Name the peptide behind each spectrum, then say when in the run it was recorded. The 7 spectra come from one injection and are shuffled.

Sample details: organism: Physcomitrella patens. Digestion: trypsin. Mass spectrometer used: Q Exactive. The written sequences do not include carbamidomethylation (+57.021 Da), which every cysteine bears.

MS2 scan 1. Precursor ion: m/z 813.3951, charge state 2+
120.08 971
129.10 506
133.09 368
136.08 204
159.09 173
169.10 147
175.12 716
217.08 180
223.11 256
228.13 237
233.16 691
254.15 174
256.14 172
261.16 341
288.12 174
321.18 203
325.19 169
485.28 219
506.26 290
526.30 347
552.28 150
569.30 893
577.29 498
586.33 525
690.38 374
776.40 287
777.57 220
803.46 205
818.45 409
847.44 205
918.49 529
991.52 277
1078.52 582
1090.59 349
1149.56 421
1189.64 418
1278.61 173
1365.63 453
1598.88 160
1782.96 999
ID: FLSEACDLLANASSK (99%)
Ion assignments: y3+ at 321.18, y5+ at 506.26, y6+ at 577.29, y7+ at 690.38, y8+ at 803.46, y9+ at 918.49, y10+ at 1078.52, y11+ at 1149.56, y13+ at 1365.63, b2+ at 261.16, y1-H2O+ at 129.10, a2+ at 233.16, int SEA at 288.12, F immonium at 120.08
Recorded at 40.8 min

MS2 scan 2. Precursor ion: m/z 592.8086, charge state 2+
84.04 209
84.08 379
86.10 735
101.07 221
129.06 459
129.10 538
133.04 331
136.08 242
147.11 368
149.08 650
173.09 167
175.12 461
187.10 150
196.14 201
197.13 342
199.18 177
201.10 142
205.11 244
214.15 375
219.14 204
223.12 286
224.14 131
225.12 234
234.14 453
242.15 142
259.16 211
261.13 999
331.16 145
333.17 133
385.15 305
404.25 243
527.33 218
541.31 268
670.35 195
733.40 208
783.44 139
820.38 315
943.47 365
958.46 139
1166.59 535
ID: QLCLEHGISK (99%)
Ion assignments: y1+ at 147.11, y2+ at 234.14, y4+ at 404.25, y5+ at 541.31, y6+ at 670.35, y7+ at 783.44, y8+ at 943.47, b2+ at 242.15, y1-H2O+ at 129.10, b2-H2O+ at 224.14, b3-NH3+ at 385.15, b7-H2O+ at 820.38, a2+ at 214.15, E-H2O immonium at 84.04, K-NH3 immonium at 84.08, L/I immonium at 86.10, C(cam) immonium at 133.04
Recorded at 30.8 min

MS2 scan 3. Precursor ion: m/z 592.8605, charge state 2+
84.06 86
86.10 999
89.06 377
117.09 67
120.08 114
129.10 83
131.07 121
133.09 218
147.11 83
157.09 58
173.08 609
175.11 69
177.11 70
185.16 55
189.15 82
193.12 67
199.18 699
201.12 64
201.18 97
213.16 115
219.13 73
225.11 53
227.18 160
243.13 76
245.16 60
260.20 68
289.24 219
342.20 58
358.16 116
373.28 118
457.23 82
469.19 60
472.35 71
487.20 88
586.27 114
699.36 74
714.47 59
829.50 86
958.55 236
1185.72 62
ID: LIEDLEVLLK (99%)
Ion assignments: y1+ at 147.11, y2+ at 260.20, y3+ at 373.28, y4+ at 472.35, y6+ at 714.47, y7+ at 829.50, y8+ at 958.55, b2+ at 227.18, y1-H2O+ at 129.10, a2+ at 199.18, int VL-CO at 185.16, int VL at 213.16, int IE at 243.13, int LEV at 342.20, int IED at 358.16, int DLEV at 457.23, int EDLE at 487.20, L/I immonium at 86.10
Recorded at 44.0 min

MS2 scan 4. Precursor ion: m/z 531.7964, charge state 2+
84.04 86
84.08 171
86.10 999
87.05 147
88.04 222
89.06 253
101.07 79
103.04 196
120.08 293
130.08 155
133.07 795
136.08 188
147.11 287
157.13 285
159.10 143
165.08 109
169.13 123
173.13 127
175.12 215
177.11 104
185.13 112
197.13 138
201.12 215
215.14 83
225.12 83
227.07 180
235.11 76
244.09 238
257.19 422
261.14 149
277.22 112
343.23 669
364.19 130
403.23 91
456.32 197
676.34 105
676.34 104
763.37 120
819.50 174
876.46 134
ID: DQSYILPVK (99%)
Ion assignments: y1+ at 147.11, y3+ at 343.23, y4+ at 456.32, y7+ at 819.50, b2+ at 244.09, y1-NH3+ at 130.08, b2-NH3+ at 227.07, a1+ at 88.04, int SYI at 364.19, Q-NH3 immonium at 84.04, K-NH3 immonium at 84.08, L/I immonium at 86.10, Y immonium at 136.08
Recorded at 36.4 min

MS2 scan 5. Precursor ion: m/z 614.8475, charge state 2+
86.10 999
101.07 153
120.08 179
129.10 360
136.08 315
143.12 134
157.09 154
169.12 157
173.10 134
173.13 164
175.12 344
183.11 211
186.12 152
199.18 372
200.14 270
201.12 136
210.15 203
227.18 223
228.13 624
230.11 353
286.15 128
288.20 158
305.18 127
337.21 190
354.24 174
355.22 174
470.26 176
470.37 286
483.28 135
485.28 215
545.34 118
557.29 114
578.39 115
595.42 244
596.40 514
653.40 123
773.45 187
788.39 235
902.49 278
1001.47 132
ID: LNVEEVKELR (99%)
Ion assignments: y1+ at 175.12, y2+ at 288.20, y4+ at 545.34, y6+ at 773.45, y7+ at 902.49, b2+ at 228.13, a2+ at 200.14, L/I immonium at 86.10
Recorded at 34.2 min

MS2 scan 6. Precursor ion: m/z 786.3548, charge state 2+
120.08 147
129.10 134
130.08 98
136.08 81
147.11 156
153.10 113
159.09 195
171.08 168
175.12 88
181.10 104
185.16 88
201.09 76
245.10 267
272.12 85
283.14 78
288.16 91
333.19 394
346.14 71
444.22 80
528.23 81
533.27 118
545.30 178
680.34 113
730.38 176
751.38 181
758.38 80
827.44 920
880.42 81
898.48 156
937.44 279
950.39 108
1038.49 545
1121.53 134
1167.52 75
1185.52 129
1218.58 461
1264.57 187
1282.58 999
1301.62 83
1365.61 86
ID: TSTPM(+15.99)TGEAFAEWK (99%)
Ion assignments: y1+ at 147.11, y2+ at 333.19, y4+ at 533.27, y5+ at 680.34, y6+ at 751.38, y7+ at 880.42, y8+ at 937.44, y9+ at 1038.49, y10+ at 1185.52, y11+ at 1282.58, y1-H2O+ at 129.10, y1-NH3+ at 130.08, y3-H2O+ at 444.22, y10-CH4SO+ at 1121.53, y10-H2O+ at 1167.52, y11-CH4SO+ at 1218.58, y11-H2O+ at 1264.57, y12-H2O+ at 1365.61, b2-H2O+ at 171.08, b3-H2O+ at 272.12, int EA at 201.09, int PM(+15.99) at 245.10, int TPM(+15.99) at 346.14, F immonium at 120.08, W immonium at 159.09
Recorded at 36.3 min

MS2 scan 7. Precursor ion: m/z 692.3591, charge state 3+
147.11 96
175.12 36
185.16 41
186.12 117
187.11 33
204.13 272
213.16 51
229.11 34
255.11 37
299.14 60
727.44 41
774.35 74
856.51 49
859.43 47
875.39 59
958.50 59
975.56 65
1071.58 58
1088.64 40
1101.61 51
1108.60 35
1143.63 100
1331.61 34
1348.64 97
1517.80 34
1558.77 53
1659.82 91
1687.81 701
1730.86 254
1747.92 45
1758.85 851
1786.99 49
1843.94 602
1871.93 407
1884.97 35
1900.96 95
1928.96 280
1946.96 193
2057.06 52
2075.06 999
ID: (+42.01)-MDRISETVMSRPLEAIGK (99%)
Ion assignments: y1+ at 147.11, y2+ at 204.13, y7+ at 727.44, y10+ at 1101.61, y14+ at 1517.80, y16+ at 1786.99, b6+ at 774.35, b7+ at 875.39, b11+ at 1348.64, b13+ at 1558.77, b14+ at 1687.81, b15+ at 1758.85, b16+ at 1871.93, b17+ at 1928.96, y2-H2O+ at 186.12, y2-NH3+ at 187.11, y17-NH3+ at 1884.97, b11-NH3+ at 1331.61, a14+ at 1659.82, a15+ at 1730.86, a16+ at 1843.94, a17+ at 1900.96, prec+ at 2075.06
Recorded at 43.1 min